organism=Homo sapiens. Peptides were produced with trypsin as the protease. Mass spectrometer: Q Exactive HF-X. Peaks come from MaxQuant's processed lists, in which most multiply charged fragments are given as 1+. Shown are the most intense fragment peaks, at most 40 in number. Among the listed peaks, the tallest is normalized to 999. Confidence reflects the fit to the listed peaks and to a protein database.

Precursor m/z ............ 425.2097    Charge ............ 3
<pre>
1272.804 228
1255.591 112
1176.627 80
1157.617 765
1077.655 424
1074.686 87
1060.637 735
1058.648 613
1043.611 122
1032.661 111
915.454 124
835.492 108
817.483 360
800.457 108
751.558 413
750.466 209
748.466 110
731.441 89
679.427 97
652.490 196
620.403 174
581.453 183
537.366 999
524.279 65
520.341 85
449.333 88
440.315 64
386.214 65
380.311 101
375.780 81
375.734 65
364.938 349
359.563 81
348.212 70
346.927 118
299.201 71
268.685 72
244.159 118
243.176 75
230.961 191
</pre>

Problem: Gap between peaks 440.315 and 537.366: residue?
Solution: The residue matching the gap of 97.051 is proline (P), residue mass 97.053.

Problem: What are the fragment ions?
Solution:
- 440.32: y3+ +PR[Label:13C(6)]R[Label:13C(6)]
- 537.37: y4+ +P
- 520.34: y4-NH3+
- 620.40: y5-H3PO4+
- 748.47: y6-H3PO4+
- 915.45: y7-H3PO4+
- 243.18: b2-H2O+
- 244.16: b2-NH3+

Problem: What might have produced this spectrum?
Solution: QK[Label:2H(4)]S[Phospho]QT[Phospho]PPR[Label:13C(6)]R[Label:13C(6)] (confidence 0.99)

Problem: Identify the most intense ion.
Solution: The peak at m/z 537.366 belongs to y4+, i.e. the last 4 residues (PPRR), charge 1+.

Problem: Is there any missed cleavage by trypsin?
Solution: It has none.

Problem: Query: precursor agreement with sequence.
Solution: Referenced to the computed m/z of 425.2100, the error is -0.7 ppm.

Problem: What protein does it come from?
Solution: Serine/arginine repetitive matrix protein 2 (SRRM2, Q9UQ35), residues 788 to 796.